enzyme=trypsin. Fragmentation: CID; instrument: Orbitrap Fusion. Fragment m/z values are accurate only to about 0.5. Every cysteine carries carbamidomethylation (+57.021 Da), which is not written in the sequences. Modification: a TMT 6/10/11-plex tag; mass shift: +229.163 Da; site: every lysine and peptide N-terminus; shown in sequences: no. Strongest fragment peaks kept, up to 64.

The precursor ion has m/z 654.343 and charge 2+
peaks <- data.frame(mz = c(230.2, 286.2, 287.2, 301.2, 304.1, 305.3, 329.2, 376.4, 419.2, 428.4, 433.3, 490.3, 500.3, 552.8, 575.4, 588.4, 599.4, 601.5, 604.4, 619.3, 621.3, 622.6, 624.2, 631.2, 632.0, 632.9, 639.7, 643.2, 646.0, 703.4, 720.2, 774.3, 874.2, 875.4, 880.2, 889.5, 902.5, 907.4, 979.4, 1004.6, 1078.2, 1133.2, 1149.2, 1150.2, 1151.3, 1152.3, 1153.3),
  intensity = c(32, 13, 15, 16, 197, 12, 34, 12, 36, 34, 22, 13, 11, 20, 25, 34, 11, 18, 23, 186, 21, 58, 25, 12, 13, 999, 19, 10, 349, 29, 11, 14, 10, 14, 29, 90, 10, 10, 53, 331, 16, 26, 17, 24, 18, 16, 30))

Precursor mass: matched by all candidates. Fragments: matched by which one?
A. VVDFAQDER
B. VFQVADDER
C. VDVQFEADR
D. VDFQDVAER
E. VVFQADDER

VVFQADDER, choice E.

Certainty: 0.99
Ion assignments:
  304.1 y2 +ER
  419.2 y3 +D
  979.4 y8
  329.2 b1 +V
  428.4 b2 +V
  575.4 b3 +F
  703.4 b4 +Q
  889.5 b6 +AD
  1004.6 b7 +D